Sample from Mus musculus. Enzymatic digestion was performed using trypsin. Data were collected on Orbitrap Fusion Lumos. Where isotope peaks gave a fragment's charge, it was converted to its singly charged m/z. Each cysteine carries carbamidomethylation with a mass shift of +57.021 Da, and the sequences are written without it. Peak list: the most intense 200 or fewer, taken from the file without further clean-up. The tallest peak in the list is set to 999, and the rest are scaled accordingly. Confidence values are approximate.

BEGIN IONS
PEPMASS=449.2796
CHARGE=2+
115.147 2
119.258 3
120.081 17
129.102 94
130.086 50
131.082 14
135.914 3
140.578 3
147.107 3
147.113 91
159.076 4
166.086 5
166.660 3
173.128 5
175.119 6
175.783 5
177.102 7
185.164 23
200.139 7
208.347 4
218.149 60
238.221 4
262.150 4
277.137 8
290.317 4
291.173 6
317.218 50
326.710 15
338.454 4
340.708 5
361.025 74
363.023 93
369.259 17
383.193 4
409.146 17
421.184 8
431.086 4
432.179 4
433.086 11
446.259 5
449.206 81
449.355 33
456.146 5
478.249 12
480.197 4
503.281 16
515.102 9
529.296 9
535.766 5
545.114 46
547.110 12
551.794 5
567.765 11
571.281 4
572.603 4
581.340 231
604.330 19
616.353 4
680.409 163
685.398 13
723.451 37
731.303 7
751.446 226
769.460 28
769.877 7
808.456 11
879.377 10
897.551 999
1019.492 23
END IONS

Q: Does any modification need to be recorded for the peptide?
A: No reportable modification.

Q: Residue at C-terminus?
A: Lysine, K.

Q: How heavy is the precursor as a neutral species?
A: A neutral mass of 896.545 Da follows from (m/z − 1.00728) × 2.

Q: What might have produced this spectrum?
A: VIRPDVAK
Assignment confidence: 99%

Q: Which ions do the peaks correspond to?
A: 129.102 -> y1-H2O | 130.086 -> y1-NH3 | 147.113 -> y1 | 185.164 -> a2 | 200.139 -> y2-H2O | 218.149 -> y2 | 291.173 -> b5²⁺ | 317.218 -> y3 | 340.708 -> b6²⁺ | 369.259 -> b3 | 383.193 -> internal PDVA | 529.296 -> y5 | 581.340 -> b5 | 680.409 -> b6 | 685.398 -> y6 | 723.451 -> a7 | 751.446 -> b7 | 897.551 -> precursor

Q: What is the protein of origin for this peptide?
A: Propionyl-CoA carboxylase alpha chain, mitochondrial (Pcca, Q91ZA3), residues 547 to 554.

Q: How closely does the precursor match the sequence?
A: Error in ppm: +0.3 (calculated m/z 449.2795).